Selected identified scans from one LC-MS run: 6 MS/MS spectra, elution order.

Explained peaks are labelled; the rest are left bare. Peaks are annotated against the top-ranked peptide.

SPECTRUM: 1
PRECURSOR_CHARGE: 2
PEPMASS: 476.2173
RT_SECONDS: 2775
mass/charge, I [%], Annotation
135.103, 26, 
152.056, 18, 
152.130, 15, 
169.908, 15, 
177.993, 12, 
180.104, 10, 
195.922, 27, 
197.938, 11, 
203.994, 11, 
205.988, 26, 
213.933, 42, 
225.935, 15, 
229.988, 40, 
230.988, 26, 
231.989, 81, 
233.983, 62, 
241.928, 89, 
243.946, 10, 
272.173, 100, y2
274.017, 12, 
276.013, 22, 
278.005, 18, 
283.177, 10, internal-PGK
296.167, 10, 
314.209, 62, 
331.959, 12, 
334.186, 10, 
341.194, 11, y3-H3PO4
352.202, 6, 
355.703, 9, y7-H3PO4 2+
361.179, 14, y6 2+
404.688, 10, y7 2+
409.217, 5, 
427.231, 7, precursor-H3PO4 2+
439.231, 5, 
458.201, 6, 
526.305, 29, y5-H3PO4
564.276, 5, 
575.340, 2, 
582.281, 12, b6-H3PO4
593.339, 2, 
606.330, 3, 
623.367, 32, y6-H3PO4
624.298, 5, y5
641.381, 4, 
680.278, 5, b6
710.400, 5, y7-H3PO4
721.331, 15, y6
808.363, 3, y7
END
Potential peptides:
1. (ac)-TSPGKS(ph)PR (prob. 99%)
Chemical formula: C36H63N12O16P
Matched intensity: 27%

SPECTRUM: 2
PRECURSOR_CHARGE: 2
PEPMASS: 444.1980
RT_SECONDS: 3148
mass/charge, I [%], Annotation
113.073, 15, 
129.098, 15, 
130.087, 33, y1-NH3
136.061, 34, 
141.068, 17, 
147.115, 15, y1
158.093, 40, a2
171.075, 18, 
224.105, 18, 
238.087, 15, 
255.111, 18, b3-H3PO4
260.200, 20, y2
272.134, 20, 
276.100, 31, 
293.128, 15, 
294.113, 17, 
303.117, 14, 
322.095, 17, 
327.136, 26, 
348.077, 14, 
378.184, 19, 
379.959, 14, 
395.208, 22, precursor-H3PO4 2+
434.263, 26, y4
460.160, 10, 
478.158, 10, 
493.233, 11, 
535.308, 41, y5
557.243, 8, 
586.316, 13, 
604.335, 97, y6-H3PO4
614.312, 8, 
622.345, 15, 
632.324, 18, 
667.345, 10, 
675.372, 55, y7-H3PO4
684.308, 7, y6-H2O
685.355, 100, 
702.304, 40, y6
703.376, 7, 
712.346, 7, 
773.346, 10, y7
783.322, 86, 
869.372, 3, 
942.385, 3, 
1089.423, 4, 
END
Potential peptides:
1. NAS(ph)TSSLK (prob. 95%)
Chemical formula: C32H59N10O17P
Matched intensity: 40%

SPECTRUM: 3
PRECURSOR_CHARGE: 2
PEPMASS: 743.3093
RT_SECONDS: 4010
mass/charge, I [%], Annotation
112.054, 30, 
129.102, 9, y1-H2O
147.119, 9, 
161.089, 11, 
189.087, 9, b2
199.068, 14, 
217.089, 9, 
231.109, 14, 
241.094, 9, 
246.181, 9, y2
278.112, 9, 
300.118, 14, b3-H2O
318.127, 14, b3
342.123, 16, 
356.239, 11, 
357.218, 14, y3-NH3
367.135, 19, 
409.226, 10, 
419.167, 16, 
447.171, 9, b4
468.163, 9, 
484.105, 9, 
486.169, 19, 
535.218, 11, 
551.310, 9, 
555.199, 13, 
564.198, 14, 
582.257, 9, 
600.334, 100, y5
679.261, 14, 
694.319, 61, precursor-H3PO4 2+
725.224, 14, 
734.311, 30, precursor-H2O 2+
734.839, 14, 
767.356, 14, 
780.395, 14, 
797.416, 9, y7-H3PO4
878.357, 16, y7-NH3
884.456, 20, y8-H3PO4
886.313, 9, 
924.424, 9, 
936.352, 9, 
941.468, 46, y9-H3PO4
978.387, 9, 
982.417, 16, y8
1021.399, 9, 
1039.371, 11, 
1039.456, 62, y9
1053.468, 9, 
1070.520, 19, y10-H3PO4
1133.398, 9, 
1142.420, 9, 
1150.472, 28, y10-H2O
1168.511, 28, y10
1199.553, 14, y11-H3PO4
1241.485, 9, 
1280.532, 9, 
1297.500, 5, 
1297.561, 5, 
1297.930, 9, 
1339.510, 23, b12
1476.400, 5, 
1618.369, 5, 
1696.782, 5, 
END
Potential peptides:
1. TSEEGSQS(ph)PEQVK (prob. 95%)
Chemical formula: C56H93N16O29P
Matched intensity: 54%

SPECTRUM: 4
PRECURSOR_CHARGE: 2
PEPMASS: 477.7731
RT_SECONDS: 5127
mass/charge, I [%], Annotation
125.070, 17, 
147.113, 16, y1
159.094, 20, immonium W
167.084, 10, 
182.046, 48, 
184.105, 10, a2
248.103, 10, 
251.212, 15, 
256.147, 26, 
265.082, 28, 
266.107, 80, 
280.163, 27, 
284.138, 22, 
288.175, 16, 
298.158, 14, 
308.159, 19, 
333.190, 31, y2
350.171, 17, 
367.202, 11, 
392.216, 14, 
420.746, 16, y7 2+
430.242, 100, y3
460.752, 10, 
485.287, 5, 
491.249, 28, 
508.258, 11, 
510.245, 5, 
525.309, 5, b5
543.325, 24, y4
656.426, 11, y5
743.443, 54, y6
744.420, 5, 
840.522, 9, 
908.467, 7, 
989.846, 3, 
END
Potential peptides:
1. NPSLLPWK (prob. 99%)
Chemical formula: C46H71N11O11
Matched intensity: 39%

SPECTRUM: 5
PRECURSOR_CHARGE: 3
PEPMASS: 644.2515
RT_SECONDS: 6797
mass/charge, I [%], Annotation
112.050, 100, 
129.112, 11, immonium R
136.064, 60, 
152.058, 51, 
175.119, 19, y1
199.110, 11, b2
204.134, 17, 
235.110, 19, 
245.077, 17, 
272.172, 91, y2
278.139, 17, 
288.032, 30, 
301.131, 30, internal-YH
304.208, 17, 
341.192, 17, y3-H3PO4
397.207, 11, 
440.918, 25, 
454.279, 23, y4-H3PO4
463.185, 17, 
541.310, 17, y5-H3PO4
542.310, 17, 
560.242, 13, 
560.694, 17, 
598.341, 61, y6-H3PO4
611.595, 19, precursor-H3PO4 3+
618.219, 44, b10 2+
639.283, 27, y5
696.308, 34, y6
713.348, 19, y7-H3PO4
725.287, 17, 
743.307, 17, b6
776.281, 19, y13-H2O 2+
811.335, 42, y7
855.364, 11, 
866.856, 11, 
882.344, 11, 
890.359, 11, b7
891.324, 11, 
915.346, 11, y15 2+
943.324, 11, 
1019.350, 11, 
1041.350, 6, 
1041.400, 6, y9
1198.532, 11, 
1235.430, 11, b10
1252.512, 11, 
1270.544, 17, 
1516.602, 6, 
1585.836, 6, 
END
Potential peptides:
1. TPYHPM(ox)M(ox)DDDGSLS(ph)PR (prob. 99%)
Chemical formula: C76H116N21O32PS2
Matched intensity: 49%

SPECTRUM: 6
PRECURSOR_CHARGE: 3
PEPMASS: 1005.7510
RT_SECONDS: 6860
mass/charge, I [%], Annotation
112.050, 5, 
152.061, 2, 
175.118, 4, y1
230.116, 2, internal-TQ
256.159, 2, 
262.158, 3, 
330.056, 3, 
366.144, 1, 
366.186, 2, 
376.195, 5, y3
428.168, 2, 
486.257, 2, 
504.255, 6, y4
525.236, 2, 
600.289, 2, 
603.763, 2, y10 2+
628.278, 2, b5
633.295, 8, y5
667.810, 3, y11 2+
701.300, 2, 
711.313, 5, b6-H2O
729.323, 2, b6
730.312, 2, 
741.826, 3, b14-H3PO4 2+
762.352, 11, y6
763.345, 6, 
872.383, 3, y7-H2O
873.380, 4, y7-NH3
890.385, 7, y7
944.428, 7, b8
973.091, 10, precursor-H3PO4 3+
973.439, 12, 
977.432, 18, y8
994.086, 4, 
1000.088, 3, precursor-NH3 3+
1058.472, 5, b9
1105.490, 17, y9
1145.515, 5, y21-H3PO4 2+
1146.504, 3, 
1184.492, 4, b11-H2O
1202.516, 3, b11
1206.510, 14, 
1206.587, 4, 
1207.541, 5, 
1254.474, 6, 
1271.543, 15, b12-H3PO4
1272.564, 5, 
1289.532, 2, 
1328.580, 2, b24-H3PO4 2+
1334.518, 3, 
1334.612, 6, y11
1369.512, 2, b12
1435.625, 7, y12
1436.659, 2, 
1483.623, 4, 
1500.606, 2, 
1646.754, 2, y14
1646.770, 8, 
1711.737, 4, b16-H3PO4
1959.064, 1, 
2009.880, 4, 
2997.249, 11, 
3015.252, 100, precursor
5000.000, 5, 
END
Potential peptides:
1. LDHDFTTNNSGS(ph)PNTQTQSQEEQNSR (prob. 95%)
Chemical formula: C116H180N39O54P
Matched intensity: 67%

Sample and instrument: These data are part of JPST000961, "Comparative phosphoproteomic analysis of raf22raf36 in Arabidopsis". The sample analysed here came from Arabidopsis thaliana. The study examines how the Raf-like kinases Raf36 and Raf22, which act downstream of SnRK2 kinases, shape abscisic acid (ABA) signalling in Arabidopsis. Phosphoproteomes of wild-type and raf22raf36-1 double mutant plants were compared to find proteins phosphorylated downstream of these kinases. Digestion protease: trypsin. Data acquired on TripleTOF 5600.